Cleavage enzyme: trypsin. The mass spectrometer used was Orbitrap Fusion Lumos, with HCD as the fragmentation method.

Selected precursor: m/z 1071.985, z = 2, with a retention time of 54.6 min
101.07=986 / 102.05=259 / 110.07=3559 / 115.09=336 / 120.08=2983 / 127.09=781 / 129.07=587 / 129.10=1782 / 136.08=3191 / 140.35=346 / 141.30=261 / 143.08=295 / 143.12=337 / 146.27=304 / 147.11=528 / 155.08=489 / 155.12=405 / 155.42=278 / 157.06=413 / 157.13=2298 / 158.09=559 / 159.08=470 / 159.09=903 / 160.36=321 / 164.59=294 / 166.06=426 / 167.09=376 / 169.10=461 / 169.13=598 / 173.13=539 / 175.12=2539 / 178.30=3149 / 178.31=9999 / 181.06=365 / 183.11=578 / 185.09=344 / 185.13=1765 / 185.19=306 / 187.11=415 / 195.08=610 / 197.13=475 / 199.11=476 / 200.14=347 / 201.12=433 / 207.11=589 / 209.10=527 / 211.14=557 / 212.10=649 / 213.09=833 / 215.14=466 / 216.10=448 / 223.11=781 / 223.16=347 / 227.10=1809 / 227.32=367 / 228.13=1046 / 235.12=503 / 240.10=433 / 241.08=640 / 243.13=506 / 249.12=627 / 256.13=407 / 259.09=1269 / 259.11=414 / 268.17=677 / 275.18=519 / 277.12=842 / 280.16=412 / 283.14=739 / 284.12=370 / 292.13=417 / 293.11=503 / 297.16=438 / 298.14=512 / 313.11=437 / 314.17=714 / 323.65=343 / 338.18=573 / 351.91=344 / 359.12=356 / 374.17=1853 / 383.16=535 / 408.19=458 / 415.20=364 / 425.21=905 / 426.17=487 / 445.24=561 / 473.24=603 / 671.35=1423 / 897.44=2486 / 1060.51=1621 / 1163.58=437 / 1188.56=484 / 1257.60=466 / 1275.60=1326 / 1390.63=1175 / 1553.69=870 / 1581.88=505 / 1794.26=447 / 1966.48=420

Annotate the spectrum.
175.12 y_1 +R | 338.18 y_2 +Y | 425.21 y_3 +S | 671.35 y_5 +FV | 897.44 y_7 +PE | 1060.51 y_8 +Y | 1188.56 y_9 +Q | 1275.60 y_10 +S | 1390.63 y_11 +D | 1553.69 y_12 +Y | 185.13 b_2 +AL | 314.17 b_3 +E | 158.09 y_1-17 | 408.19 y_3-17 | 1257.60 y_10-18 | 157.13 a_2 | 374.17 int. PEF | 426.17 int. FYD | 473.24 int. PEFV | 101.07 imm. Q | 102.05 imm. E | 120.08 imm. F | 136.08 imm. Y

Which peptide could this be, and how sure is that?
ALEEFYDSQYPEFVSYR, very high

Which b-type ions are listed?
b2 and b3.

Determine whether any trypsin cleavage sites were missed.
Zero.

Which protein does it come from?
H(+)-transporting two-sector ATPase (O3P69_014476, A0AAW0TBR7), residues 448 to 464.

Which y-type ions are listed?
y1, y2, y3, y5, y7, y8, y9, y10, y11 and y12.